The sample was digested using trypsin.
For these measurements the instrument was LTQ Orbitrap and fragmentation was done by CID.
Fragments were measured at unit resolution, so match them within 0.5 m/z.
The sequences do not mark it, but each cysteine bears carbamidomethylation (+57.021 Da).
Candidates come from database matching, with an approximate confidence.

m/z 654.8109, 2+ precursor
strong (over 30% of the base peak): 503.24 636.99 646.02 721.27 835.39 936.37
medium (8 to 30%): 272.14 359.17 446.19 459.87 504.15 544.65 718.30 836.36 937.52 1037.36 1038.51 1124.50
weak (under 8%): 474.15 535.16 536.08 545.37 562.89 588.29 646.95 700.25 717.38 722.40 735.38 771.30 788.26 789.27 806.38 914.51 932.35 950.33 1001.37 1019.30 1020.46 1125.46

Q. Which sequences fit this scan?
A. SPSTTNFAGSSPR (99%)

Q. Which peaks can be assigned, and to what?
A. 272.14 y2 or b3 | 359.17 y3 | 446.19 y4 | 459.87 y9-H2O 2+ | 474.15 b5 | 503.24 y5 | 504.15 y5 isotope | 562.89 y11 2+ | 588.29 b6 | 646.02 precursor-H2O 2+ | 717.38 b7-H2O | 718.30 b7-NH3 | 721.27 y7 | 722.40 y7 isotope | 735.38 b7 | 788.26 b8-H2O | 806.38 b8 | 835.39 y8 | 836.36 y8 isotope | 932.35 b10-H2O | 936.37 y9 | 937.52 y9 isotope | 950.33 b10 | 1037.36 b11 or y10 | 1124.50 y11 | 1125.46 y11 isotope

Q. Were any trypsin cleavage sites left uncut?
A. None present.

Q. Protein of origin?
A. Root phototropism protein 3 (RPT3, Q9FMF5), residues 213 to 225; the same sequence is also encoded elsewhere (other genes: 3).

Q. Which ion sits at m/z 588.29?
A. Ion: b6. m/z: 588.29. Corresponds to the first 6 residues (SPSTTN), charge 1+.